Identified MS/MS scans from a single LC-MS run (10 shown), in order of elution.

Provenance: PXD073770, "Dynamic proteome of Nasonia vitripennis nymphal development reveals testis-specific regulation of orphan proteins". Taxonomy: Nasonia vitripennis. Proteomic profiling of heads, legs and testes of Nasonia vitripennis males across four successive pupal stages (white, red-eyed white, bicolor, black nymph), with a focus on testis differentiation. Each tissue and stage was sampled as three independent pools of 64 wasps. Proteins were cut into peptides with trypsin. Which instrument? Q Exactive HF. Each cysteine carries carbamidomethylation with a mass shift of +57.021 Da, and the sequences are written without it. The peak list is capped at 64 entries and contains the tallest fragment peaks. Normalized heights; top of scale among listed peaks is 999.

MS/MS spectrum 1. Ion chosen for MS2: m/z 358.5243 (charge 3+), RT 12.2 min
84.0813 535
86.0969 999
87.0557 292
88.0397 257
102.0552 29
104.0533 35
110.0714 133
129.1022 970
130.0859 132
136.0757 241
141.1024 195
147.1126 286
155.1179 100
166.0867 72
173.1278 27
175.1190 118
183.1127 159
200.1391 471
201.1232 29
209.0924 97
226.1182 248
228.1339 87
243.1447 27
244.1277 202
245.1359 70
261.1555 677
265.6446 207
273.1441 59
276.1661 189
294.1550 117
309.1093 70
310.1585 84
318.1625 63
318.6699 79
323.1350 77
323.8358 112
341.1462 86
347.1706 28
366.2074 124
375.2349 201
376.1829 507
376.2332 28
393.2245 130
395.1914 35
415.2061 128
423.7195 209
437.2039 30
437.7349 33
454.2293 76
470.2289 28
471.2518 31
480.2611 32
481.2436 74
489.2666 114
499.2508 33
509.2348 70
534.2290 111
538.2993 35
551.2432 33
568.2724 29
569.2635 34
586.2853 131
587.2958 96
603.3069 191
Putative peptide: NLDKNIDNK (very strong, 99%)
Interpreted peaks: 86.0969 [immonium L/I], 129.1022 [y1-H2O], 261.1555 [y2], 84.0813 [immonium K-NH3], 376.1829 [y3], 200.1391 [a2], 87.0557 [a1], 147.1126 [y1], 88.0397 [immonium D], 423.7195 [y7^2], 244.1277 [y2-NH3], 603.3069 [y5], 130.0859 [y1-NH3], 586.2853 [y5-NH3], 415.2061 [y7-NH3^2], 366.2074 [y6^2], 489.2666 [y4], 228.1339 [b2], 454.2293 [b4-NH3], 245.1359 [y4^2], 480.2611 [y8^2], 471.2518 [b4], 568.2724 [b5-NH3], 243.1447 [y2-H2O]

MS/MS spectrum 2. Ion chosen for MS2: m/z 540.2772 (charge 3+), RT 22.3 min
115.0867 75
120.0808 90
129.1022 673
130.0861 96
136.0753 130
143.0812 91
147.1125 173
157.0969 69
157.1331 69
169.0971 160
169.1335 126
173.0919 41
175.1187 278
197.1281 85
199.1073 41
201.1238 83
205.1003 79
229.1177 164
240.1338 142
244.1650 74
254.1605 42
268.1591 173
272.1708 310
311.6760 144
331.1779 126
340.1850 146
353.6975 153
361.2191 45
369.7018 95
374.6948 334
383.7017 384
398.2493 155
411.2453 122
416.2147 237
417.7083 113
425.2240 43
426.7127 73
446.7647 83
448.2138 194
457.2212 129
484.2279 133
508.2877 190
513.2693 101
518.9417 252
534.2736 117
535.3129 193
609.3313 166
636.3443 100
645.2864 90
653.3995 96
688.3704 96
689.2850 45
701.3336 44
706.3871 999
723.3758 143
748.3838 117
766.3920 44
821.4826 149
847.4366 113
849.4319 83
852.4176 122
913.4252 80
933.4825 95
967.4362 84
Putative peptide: RIQHSGSM(ox)PTFSVR (very strong, 99%)
Interpreted peaks: 706.3871 [y6], 383.7017 [b7^2], 374.6948 [b7-H2O^2], 175.1187 [y1], 518.9417 [prec-CH4SO^3], 448.2138 [b8-H2O^2], 535.3129 [b4], 508.2877 [y4], 268.1591 [b4^2], 609.3313 [y5], 398.2493 [b3], 353.6975 [y6^2], 340.1850 [b6^2], 311.6760 [b5^2], 457.2212 [b8^2], 331.1779 [b6-H2O^2], 534.2736 [prec-H2O^3], 748.3838 [b7-H2O], 688.3704 [y6-H2O], 933.4825 [y9-CH4SO], 120.0808 [immonium F], 849.4319 [b8-CH4SO], 913.4252 [b8], 361.2191 [y3], 766.3920 [b7], 199.1073 [internal PT]

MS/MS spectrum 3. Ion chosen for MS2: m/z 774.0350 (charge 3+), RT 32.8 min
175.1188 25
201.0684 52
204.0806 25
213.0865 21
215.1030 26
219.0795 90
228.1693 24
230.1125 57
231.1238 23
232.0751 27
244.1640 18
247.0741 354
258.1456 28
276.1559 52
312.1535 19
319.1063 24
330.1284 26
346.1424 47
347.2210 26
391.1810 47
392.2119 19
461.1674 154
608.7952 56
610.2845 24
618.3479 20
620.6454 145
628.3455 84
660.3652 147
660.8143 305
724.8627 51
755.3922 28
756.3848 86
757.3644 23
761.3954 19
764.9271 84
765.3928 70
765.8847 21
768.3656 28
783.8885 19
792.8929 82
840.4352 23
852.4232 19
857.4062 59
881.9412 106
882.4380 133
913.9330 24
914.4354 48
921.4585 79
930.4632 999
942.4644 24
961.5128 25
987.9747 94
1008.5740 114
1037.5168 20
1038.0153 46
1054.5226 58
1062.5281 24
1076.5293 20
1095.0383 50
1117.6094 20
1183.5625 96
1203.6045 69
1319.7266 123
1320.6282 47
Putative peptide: MDVDPPTASESKDTVEVKDEK (strong, 90%)
Interpreted peaks: 930.4632 [y17^2], 247.0741 [b2], 461.1674 [b4], 882.4380 [y16^2 13C], 881.9412 [y16^2], 987.9747 [y18^2], 219.0795 [a2], 921.4585 [y17-H2O^2], 276.1559 [y2], 1095.0383 [y20^2], 346.1424 [b3], 391.1810 [y3], 1038.0153 [y19^2 13C], 258.1456 [y2-H2O], 768.3656 [prec-NH3^3], 330.1284 [internal DVD], 215.1030 [internal DV], 228.1693 [internal VK], 1062.5281 [y9], 213.0865 [internal DP], 618.3479 [y5], 1037.5168 [y19^2], 312.1535 [internal VDP]

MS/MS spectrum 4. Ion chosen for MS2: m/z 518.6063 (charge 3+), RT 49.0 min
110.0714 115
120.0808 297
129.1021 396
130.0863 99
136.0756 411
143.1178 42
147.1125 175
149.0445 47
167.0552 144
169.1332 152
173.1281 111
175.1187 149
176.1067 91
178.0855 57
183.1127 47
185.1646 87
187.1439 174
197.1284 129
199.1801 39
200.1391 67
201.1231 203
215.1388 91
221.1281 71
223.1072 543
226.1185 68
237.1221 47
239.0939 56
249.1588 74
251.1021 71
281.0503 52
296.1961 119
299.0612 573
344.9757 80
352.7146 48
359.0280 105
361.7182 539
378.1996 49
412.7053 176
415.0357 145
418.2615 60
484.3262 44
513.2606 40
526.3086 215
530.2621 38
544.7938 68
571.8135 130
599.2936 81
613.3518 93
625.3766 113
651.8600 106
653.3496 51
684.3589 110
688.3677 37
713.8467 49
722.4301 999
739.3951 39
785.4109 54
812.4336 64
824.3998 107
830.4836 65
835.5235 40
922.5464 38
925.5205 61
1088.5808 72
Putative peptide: FTYPSQPKDMIVK (strong, 90%)
Interpreted peaks: 136.0756 [immonium Y], 129.1021 [y1-H2O], 120.0808 [immonium F], 147.1125 [y1], 571.8135 [y10^2], 130.0863 [y1-NH3], 221.1281 [a2], 830.4836 [y7], 653.3496 [y11^2]
Looks chimeric with: LSIPVTLHR [z=2] - 175.1187 [y1], 201.1231 [b2], 526.3086 [y4], 625.3766 [y5], 722.4301 [y6], 922.5464 [y8]

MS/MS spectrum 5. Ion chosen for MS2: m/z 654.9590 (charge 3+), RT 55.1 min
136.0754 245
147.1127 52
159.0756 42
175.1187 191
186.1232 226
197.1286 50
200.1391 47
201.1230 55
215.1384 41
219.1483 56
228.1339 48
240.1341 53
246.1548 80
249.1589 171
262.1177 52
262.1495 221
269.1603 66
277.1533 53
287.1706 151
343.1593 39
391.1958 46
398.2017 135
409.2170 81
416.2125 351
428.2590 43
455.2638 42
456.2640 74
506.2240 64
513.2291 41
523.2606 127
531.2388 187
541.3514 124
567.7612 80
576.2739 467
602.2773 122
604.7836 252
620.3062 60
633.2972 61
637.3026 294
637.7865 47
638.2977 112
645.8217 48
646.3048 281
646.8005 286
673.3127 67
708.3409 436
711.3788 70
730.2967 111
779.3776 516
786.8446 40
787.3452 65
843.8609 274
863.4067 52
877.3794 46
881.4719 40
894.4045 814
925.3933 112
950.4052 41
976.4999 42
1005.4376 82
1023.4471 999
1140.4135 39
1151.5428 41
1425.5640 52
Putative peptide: IYNIYRPDCFDEDSR (very strong, 99%)
Interpreted peaks: 843.8609 [y13^2], 136.0754 [immonium Y], 262.1495 [y2], 175.1187 [y1], 249.1589 [a2], 925.3933 [y14^2], 730.2967 [y11^2], 787.3452 [y12^2 13C], 506.2240 [y4], 277.1533 [b2], 391.1958 [b3], 786.8446 [y12^2], 1140.4135 [y9]

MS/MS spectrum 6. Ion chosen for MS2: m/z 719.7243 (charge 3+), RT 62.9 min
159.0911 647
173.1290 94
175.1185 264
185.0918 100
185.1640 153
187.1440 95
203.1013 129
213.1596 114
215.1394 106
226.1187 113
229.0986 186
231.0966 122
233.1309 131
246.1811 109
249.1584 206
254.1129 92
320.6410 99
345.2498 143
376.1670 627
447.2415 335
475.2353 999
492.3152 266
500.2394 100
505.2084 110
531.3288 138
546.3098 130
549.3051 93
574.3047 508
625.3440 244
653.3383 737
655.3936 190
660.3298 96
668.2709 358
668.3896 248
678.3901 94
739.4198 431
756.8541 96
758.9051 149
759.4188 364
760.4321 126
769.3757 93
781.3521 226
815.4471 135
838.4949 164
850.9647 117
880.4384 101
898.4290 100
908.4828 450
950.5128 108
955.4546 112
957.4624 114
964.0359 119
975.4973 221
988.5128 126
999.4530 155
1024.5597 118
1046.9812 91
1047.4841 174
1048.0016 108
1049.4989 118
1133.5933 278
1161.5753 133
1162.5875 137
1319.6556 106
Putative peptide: TEPVRPIDPGAWVAHTAAIR (strong, 90%)
Interpreted peaks: 159.0911 [immonium W], 908.4828 [b8], 739.4198 [y7], 1133.5933 [b11], 175.1185 [y1], 668.3896 [y6], 625.3440 [y12^2], 838.4949 [y8], 531.3288 [y5], 203.1013 [a2], 988.5128 [b9-NH3], 231.0966 [b2], 964.0359 [y18^2], 1024.5597 [y9], 226.1187 [internal PGA], 1319.6556 [b12], 660.3298 [b12^2], 678.3901 [internal PVRPID]

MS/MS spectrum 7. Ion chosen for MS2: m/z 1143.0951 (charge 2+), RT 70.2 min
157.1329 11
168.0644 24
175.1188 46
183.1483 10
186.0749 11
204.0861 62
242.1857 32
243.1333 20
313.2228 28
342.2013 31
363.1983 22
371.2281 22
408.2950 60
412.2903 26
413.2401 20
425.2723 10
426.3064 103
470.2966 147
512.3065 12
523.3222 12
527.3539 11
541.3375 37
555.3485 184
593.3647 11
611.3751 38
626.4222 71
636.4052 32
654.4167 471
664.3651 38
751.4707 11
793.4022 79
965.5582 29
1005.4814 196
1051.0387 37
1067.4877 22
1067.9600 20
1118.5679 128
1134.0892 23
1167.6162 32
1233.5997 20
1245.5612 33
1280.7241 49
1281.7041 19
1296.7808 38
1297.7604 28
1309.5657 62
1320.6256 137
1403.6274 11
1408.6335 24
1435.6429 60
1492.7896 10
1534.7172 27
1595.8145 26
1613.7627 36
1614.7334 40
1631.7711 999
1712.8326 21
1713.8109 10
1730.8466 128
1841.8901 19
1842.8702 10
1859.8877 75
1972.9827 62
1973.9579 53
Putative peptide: ALKLEVPVDSDIPDESTITSR (very strong, 99%)
Interpreted peaks: 1631.7711 [y15], 654.4167 [b6], 1005.4814 [y9], 555.3485 [b5], 470.2966 [internal KLEV], 1320.6256 [y12], 1118.5679 [y10], 1730.8466 [y16], 426.3064 [b4], 793.4022 [y7], 1859.8877 [y17], 626.4222 [a6], 1972.9827 [y18], 1435.6429 [y13], 408.2950 [b4-H2O], 175.1188 [y1], 1614.7334 [y15-NH3], 664.3651 [y6], 1051.0387 [y19^2], 1613.7627 [y15-H2O], 636.4052 [b6-H2O], 242.1857 [internal LK], 1167.6162 [b11], 342.2013 [internal LEV], 965.5582 [b9], 313.2228 [b3], 1534.7172 [y14], 1134.0892 [prec-H2O^2], 363.1983 [y3], 371.2281 [internal KLE], 1712.8326 [y16-H2O], 243.1333 [internal LE], 1233.5997 [y11], 1841.8901 [y17-H2O], 157.1329 [a2], 751.4707 [b7], 527.3539 [a5], 1492.7896 [b14], 1842.8702 [y17-NH3], 1713.8109 [y16-NH3]

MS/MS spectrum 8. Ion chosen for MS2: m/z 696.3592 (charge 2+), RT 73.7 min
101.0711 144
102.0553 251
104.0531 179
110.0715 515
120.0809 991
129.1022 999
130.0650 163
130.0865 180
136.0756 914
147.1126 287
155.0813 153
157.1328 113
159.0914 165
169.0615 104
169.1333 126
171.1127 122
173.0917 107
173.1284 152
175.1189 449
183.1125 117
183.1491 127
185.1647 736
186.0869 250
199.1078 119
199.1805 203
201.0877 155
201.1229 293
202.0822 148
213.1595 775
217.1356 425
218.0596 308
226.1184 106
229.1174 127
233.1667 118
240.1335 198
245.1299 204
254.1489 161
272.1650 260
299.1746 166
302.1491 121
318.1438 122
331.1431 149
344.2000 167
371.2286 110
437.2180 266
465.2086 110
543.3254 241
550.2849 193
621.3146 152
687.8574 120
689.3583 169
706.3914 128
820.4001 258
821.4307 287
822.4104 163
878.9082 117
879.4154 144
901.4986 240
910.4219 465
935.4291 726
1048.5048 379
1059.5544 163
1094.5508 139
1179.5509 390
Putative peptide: VLMIDMNETLGR (strong, 90%)
Interpreted peaks: 213.1595 [b2], 185.1647 [a2], 935.4291 [y8], 175.1189 [y1], 1179.5509 [y10], 1048.5048 [y9], 820.4001 [y7], 102.0553 [immonium E], 104.0531 [immonium M], 689.3583 [y6], 344.2000 [b3]

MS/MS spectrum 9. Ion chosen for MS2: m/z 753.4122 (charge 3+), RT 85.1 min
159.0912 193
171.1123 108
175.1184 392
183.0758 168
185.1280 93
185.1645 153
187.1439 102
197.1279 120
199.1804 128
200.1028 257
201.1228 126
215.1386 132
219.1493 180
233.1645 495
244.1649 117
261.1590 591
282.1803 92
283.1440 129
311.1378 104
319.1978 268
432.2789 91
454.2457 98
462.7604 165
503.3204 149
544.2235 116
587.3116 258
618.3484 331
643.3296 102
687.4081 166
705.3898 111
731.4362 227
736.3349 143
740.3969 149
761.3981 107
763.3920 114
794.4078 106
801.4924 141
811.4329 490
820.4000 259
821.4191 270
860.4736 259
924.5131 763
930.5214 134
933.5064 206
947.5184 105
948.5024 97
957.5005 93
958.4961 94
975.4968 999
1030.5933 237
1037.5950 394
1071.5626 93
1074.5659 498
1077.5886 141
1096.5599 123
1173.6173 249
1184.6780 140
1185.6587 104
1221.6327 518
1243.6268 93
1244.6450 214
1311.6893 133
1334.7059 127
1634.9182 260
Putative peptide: LAKENSPAIIFVDEIDAIATK (very strong, 99%)
Interpreted peaks: 975.4968 [y9], 924.5131 [b9], 261.1590 [internal IF], 1221.6327 [y11], 1074.5659 [y10], 233.1645 [internal IF-CO], 811.4329 [b8], 1037.5950 [b10], 618.3484 [y6], 319.1978 [y3], 860.4736 [y8], 731.4362 [y7], 462.7604 [b9^2], 740.3969 [b7], 503.3204 [y5], 1184.6780 [b11], 1334.7059 [y12], 794.4078 [b8-NH3], 643.3296 [b6], 454.2457 [b9-NH3^2], 958.4961 [y9-H2O 13C], 185.1280 [b2], 957.5005 [y9-H2O], 282.1803 [internal PAI], 432.2789 [y4]
Looks chimeric with: AQPSLKPLIAYFEGELNKLK [z=3] - 200.1028 [b2], 930.5214 [y8], 1077.5886 [y9], 1311.6893 [y11], 1634.9182 [y14]

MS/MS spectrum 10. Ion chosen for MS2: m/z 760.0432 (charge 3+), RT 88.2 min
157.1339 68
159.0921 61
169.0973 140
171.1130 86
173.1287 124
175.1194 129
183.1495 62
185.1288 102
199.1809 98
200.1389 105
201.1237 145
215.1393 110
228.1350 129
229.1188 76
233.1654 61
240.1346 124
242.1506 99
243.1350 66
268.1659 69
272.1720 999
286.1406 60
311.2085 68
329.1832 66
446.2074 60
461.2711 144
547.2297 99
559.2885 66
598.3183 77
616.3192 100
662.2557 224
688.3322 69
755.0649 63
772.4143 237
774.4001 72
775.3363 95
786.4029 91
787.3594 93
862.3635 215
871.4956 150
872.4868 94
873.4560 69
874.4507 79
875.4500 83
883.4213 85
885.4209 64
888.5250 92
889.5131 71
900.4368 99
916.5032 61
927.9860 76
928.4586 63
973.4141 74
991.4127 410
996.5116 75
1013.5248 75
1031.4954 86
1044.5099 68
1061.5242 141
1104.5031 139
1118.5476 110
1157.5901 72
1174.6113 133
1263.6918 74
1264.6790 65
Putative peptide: AGTYALELQNLIESIDCDPR (strong, 90%)
Interpreted peaks: 272.1720 [y2], 991.4127 [y8], 662.2557 [y5], 862.3635 [y7], 201.1237 [internal SI], 1061.5242 [b10], 1104.5031 [y9], 1174.6113 [b11], 175.1194 [y1], 228.1350 [internal NL], 173.1287 [internal SI-CO], 215.1393 [internal LE-CO], 200.1389 [internal NL-CO], 185.1288 [internal AL], 242.1506 [internal LQ], 547.2297 [y4], 775.3363 [y6], 229.1188 [internal ID], 973.4141 [y8-H2O], 1157.5901 [b11-NH3], 688.3322 [b7-H2O], 1044.5099 [b10-NH3], 157.1339 [internal AL-CO], 243.1350 [internal LE], 559.2885 [b6-H2O], 446.2074 [b5-H2O]